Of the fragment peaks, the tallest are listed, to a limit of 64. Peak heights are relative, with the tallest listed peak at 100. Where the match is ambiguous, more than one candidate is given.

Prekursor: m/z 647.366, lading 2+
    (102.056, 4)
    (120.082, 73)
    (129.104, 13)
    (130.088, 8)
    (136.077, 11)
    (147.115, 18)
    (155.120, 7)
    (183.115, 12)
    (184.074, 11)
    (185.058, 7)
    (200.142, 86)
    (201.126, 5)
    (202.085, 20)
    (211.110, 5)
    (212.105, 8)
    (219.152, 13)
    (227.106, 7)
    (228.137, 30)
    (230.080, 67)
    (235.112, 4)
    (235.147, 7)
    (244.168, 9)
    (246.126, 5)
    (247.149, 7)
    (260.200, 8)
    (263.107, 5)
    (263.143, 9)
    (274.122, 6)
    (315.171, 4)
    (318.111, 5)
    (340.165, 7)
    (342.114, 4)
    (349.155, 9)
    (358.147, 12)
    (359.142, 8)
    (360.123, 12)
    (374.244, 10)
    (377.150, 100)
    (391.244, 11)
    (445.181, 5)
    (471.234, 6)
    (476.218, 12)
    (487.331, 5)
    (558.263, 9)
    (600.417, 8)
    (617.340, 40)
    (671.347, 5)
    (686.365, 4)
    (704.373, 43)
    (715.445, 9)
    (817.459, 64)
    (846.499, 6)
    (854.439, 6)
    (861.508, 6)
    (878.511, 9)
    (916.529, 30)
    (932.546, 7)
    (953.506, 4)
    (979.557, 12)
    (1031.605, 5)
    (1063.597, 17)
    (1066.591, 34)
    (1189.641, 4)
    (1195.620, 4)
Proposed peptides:
1. NLSTYDLLNIK | almost certain
Matched intensity: 27%
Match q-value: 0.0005
From protein: Aldehyde-alcohol dehydrogenase (adhE, A0AB35G039)
Measured neutral mass: 1292.717 Da
Order not shown by the fragments: N1-L2
Assigned peaks:
y1-H2O 129.104
y1-NH3 130.088
Y immonium 136.077
y1 147.115
a2 200.142
b2-NH3 211.110
b2 228.137
y2 260.200
b3 315.171
y3 374.244
y4 487.331
y5 600.417
y6 715.445
y7 878.511
y8 979.557
y9 1066.591

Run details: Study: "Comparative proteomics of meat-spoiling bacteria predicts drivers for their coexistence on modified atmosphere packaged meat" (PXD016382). Sample conditions: material: bacterial cells; medium: meat simulation medium; time: exponential growth phase. The protease here was trypsin. Data were collected with HCD fragmentation on Q Exactive HF-X.